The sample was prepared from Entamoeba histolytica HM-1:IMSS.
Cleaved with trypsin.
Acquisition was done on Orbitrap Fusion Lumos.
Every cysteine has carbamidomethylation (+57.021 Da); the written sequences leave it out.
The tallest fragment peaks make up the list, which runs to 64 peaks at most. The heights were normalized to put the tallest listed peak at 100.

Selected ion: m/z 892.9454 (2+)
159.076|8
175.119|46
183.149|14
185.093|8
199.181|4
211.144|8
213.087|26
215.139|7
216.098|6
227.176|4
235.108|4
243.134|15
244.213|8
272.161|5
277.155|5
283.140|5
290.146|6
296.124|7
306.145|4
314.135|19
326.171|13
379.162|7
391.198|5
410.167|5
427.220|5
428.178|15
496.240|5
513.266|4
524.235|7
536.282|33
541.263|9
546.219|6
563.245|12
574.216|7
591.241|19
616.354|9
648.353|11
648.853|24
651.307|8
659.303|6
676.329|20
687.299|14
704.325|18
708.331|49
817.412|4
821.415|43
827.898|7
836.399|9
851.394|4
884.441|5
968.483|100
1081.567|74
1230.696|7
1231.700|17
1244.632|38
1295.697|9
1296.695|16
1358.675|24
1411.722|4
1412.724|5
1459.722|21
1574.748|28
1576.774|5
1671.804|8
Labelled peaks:
175.12 → y1 +R
290.15 → y2 +D
536.28 → y4 +FV
651.31 → y5 +D
708.33 → y6 +G
821.42 → y7 +L
968.48 → y8 +F
1081.57 → y9 +L
1244.63 → y10 +Y
1358.68 → y11 +N
1459.72 → y12 +T
1574.75 → y13 +D
1671.80 → y14 +P
836.40 → y14²⁺
211.14 → b2 +LP
326.17 → b3 +D
427.22 → b4 +T
541.26 → b5 +N
704.33 → b6 +Y
817.41 → b7 +L
827.90 → y14-NH3²⁺
524.24 → b5-NH3
687.30 → b6-NH3
183.15 → a2
513.27 → a5
676.33 → a6
884.44 → prec-NH3²⁺
185.09 → int(PD-CO)
213.09 → int(PD)
216.10 → int(TN)
277.16 → int(YL)
296.12 → int(PDT-H2O)
314.14 → int(PDT)
379.16 → int(TNY)
391.20 → int(NYL)
428.18 → int(PDTN)
591.24 → int(PDTNY)
Leading candidate: LPDTNYLFLGDFVDR
How sure: 0.99
Other contenders: none
Modified residues: none; Theoretical neutral mass: 1783.8781 Da; Mass error: -1.0 ppm; Bond coverage: 13 of 14; Measured neutral mass: 1783.876 Da